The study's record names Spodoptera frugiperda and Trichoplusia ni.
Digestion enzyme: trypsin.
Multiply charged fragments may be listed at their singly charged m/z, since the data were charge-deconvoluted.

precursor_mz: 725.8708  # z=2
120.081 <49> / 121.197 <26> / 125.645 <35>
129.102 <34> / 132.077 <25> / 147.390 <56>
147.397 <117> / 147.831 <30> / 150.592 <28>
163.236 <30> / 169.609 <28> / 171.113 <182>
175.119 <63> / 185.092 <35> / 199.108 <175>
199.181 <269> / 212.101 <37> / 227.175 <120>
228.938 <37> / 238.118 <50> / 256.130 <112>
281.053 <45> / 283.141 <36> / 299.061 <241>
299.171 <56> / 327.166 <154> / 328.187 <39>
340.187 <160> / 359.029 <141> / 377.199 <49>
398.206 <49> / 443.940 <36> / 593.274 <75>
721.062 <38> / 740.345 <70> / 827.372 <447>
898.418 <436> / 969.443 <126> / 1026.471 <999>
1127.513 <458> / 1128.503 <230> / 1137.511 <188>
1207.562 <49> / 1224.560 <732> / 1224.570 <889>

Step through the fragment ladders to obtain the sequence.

The neutral mass of the precursor (m/z 725.8708, 2+) is 1449.727 Da.

In the y series, reading runs from the C-terminus and begins at water plus a proton (19.018):
y1 175.119: +156.101 = R
y3 377.199: +202.080 = a mass that would fit A + M, or T + T
y5 593.274: +216.075 = a mass that would fit D + T, or E + S
y6 740.345: +147.071 = F
y7 827.372: +87.027 = S
y8 898.418: +71.046 = A
y9 969.443: +71.025 = A
y10 1026.471: +57.028 = G
y11 1127.513: +101.042 = T
y12 1224.570: +97.057 = P
Remaining mass between the last y ion and MH+: 226.16 = tentatively L/I + L/I

The steps fix [226.16 Da]PTGAASF[216.075 Da][202.080 Da]R, where a mass stands for residues that they leave open.

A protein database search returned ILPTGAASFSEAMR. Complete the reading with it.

226.16: IL, 226.168 by calculation
216.075: SE, 216.075 by calculation
202.080: AM, 202.078 by calculation
Whole peptide: calculated 1449.729 Da, measured 1449.727.

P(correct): 0.99
Fragment annotation:
- 1026.471: y10
- 1224.570: y12
- 1127.513: y11
- 827.372: y7
- 898.418: y8
- 199.181: a2
- 171.113: PT-CO internal
- 199.108: PT internal
- 327.166: PTGA internal
- 969.443: y9
- 227.175: b2
- 256.130: PTG internal
- 593.274: y5
- 740.345: y6
- 175.119: y1
- 238.118: PTG-H2O internal
- 377.199: y3
- 398.206: PTGAA internal
- 1207.562: y12-NH3
- 120.081: Imm-F